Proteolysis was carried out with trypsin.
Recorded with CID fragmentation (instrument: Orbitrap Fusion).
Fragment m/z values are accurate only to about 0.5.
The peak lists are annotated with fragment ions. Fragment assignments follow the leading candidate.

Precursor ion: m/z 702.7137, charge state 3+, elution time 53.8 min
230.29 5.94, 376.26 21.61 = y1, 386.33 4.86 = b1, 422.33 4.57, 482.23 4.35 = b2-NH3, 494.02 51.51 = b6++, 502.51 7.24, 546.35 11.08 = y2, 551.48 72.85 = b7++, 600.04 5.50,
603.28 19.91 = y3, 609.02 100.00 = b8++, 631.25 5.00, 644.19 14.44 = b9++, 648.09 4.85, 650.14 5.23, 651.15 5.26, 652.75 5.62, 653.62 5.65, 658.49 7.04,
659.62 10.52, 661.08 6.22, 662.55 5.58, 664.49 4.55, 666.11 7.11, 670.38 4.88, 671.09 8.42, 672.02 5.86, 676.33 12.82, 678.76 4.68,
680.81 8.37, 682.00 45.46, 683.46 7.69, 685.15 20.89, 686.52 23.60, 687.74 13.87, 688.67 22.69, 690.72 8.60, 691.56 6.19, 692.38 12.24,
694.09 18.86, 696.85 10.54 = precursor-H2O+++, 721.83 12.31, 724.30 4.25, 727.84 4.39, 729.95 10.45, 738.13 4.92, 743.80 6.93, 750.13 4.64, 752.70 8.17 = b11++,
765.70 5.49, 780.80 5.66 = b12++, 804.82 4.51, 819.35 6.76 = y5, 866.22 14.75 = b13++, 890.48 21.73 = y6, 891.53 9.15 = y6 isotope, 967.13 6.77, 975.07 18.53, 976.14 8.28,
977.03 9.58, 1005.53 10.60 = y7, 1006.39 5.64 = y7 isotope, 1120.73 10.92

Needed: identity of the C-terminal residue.
K (lysine).

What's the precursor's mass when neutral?
That works out to 2105.119 Da: (m/z − 1.00728) × 3.

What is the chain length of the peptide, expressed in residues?
Its length is 14 residues.

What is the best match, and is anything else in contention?
[TMT6plex]-RLPQFDDDADTGK[Acetyl]K[TMT6plex]
ID confidence: near certain